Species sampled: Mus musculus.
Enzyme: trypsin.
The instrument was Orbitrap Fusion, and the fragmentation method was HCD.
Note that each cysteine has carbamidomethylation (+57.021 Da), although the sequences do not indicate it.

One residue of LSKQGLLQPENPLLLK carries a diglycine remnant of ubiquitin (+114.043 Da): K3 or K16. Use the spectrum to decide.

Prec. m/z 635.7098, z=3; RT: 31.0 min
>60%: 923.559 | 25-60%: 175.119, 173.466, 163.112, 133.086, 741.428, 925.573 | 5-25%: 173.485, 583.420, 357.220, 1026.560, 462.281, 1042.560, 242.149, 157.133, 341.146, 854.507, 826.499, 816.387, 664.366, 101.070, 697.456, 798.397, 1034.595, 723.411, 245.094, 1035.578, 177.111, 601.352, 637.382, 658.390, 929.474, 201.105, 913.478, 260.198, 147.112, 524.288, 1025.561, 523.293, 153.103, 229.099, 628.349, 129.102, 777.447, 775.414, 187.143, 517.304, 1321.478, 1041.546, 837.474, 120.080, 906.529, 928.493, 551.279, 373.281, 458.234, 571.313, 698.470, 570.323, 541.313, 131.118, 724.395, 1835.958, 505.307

The answer is K3, corresponding to LSK[GG]QGLLQPENPLLLK. y5 at 583.420, b6 at 741.428 and y8 at 923.559 can be explained by K3 but not by K16.

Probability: 0.99
Fragment matches: 147.112: y1, 260.198: y2, 373.281: y3, 187.143: y3++, 583.420: y5, 697.456: y6, 826.499: y7, 923.559: y8, 462.281: y8++, 571.313: b4, 628.349: b5, 741.428: b6, 854.507: b7, 129.102: y1-H2O, 906.529: y8-NH3, 1034.595: y9-NH3, 517.304: y9-H2O++, 723.411: b6-H2O, 724.395: b6-NH3, 837.474: b7-NH3, 341.146: internal PEN, 458.234: internal SK[GG]Q, 541.313: internal K[GG]QGL, 551.279: internal PENPL, 664.366: internal PENPLL, 101.070: imm(Q)